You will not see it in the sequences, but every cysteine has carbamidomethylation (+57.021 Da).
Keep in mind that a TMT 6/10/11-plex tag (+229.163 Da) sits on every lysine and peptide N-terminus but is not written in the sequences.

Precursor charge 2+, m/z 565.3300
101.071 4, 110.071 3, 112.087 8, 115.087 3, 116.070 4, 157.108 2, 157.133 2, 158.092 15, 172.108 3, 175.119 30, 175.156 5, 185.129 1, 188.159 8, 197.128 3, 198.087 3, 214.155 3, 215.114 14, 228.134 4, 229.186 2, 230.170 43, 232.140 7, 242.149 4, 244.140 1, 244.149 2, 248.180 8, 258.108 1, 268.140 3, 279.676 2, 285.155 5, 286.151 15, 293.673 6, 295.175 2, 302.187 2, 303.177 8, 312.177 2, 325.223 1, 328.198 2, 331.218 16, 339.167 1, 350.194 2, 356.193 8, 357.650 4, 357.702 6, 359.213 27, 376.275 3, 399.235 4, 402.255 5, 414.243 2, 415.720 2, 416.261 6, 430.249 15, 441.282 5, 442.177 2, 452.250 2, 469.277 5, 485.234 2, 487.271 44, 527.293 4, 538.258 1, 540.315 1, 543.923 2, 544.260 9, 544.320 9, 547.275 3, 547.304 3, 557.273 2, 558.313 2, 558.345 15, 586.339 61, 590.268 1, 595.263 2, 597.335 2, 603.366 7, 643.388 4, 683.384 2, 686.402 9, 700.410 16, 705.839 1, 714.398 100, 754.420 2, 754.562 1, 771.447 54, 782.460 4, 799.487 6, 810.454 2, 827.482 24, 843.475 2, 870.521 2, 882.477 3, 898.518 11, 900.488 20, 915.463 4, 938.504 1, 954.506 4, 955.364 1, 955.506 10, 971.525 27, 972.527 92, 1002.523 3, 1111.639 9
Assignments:
- 175.119: y1
- 232.140: y2
- 303.177: y3
- 416.261: y4
- 544.320: y5
- 643.388: y6
- 700.410: y7
- 771.447: y8
- 359.213: b1
- 430.249: b2
- 487.271: b3
- 586.339: b4
- 714.398: b5
- 827.482: b6
- 898.518: b7
- 157.108: y1-H2O
- 158.092: y1-NH3
- 215.114: y2-NH3
- 286.151: y3-NH3
- 399.235: y4-NH3
- 527.293: y5-NH3
- 683.384: y7-NH3
- 754.420: y8-NH3
- 810.454: b6-NH3
- 331.218: a1
- 402.255: a2
- 558.345: a4
- 686.402: a5
- 799.487: a6
- 870.521: a7
- 157.133: int(IA-CO)
- 185.129: int(IA)
- 214.155: int(QI-CO)
- 228.134: int(VQ)
- 242.149: int(QI)
- 285.155: int(GVQ)
- 356.193: int(AGVQ)
- 101.071: imm Q
- 112.087: imm R-NH3
- 230.170: cleaved tag
Proposed peptide: EAGVQIAGR
Estimated probability: 99%
Modifications: only the fixed ones
Formula: C45[13C]4H85N14[15N]O15
Precursor mass error: +0.0 ppm
Matched intensity: 66%
Cleavages seen: 8 of 8
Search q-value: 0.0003
Source protein: C-1-tetrahydrofolate synthase, cytoplasmic (Mthfd1, Q922D8)
Residues: 158-166

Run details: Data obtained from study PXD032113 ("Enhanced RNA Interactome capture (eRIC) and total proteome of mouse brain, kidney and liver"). This one is from Mus musculus. Organ cryosections UV-crosslinked (254 nm) or not, lysed, poly(A) RNPs captured on LNA2.T beads and RNase-eluted; SP3 digestion, TMT10plex labelling, high-pH fractionation; nano-LC C18 on Orbitrap Fusion Lumos, positive DDA. Sample conditions: strain: C57BL/6J; genotype: wild type. The peptides come from proteins digested with trypsin. The instrument used was Orbitrap Fusion Lumos.